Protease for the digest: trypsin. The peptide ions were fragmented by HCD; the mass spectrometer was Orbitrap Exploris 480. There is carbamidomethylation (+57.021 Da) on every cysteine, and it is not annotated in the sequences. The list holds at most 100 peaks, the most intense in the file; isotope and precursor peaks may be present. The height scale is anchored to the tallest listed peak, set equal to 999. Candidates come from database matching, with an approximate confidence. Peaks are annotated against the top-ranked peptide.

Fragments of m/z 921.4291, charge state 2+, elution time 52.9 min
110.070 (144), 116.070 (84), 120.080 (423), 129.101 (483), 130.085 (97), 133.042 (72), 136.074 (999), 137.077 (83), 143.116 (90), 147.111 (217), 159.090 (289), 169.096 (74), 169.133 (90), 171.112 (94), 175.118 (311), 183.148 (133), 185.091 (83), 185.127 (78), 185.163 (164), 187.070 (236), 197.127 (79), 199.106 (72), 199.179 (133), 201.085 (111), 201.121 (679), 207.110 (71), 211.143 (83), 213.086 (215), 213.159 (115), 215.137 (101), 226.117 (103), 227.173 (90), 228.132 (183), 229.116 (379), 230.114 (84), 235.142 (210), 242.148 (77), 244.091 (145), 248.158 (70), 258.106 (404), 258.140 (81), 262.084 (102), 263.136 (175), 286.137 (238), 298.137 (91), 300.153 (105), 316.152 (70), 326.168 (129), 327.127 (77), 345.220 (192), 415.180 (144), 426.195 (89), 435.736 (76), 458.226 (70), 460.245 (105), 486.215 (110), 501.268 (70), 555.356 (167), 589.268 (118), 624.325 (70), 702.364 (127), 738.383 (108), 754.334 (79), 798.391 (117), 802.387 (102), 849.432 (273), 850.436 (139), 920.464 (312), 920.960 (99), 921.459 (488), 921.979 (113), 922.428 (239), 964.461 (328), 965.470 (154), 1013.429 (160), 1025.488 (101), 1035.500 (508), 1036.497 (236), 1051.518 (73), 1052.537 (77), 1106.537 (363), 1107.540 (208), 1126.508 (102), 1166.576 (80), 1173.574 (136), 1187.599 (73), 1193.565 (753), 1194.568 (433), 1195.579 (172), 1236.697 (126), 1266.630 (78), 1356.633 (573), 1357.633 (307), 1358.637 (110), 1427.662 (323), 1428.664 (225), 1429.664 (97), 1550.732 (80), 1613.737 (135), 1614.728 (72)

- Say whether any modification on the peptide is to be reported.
  None to report.

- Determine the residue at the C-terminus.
  R (arginine).

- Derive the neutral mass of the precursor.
  1840.844 Da, i.e. (m/z − 1.00728) × 2.

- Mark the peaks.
  y1 +R (175.12), y3 +AV (345.22), y4 +D (460.25), y6 +LE (702.36), y7 +F (849.43), y8 +D (964.46), y9 +A (1035.50), y10 +A (1106.54), y11 +S (1193.57), y12 +Y (1356.63), y13 +A (1427.66), y15 +GE (1613.74), b2 +DI (229.12), b3 +G (286.14), b4 +E (415.18), b5 +A (486.22), a2 (201.12), a3 (258.14), int IG-28 (143.12), int IG (171.11), int GE (187.07), int EA (201.09), int GEA (258.11), int IGE (300.15), immonium F (120.08), immonium Y (136.07), immonium Y isotope (137.08), y7 isotope (850.44), y8 isotope (965.47), y9 isotope (1036.50), y10 isotope (1107.54), y11 isotope (1194.57), y11 2nd isotope (1195.58), y12 isotope (1357.63), y12 2nd isotope (1358.64), y13 isotope (1428.66), y13 2nd isotope (1429.66), y15 isotope (1614.73)

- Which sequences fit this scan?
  {"DIGEAYSAADFLEDAVR": 0.99}

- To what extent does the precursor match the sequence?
  -2.3 ppm, based on a calculated m/z of 921.4312.

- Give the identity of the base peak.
  m/z 136.074 = immonium Y; the immonium ion of tyrosine.

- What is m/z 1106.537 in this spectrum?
  That peak, m/z 1106.537, is y10: the last 10 residues (AADFLEDAVR), charge 1+.

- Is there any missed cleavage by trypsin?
  No missed sites.